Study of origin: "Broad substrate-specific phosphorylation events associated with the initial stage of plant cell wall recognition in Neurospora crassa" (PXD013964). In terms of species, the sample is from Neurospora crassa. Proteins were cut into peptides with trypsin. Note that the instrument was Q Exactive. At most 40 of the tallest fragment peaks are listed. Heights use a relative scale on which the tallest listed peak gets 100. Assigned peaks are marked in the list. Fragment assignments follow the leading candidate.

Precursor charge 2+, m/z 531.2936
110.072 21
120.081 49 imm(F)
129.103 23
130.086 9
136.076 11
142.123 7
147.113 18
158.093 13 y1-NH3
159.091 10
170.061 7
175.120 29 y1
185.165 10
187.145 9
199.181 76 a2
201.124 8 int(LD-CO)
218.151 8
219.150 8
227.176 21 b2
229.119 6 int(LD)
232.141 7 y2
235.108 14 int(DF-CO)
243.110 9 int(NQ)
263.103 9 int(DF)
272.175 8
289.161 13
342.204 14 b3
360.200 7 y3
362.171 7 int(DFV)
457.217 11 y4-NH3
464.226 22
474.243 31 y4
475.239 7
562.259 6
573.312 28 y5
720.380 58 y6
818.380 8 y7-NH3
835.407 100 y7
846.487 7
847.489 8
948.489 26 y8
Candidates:
1. ILDFVNQGR | 0.99
Elemental formula: C47H76N14O14 | Share of listed intensity explained: 72% | Bond coverage: 8 of 8 | Source protein: Porphobilinogen deaminase (pda-1, Q6MW51) | Protein positions: 318-326 | Organism: Neurospora crassa | Order not shown by the fragments: none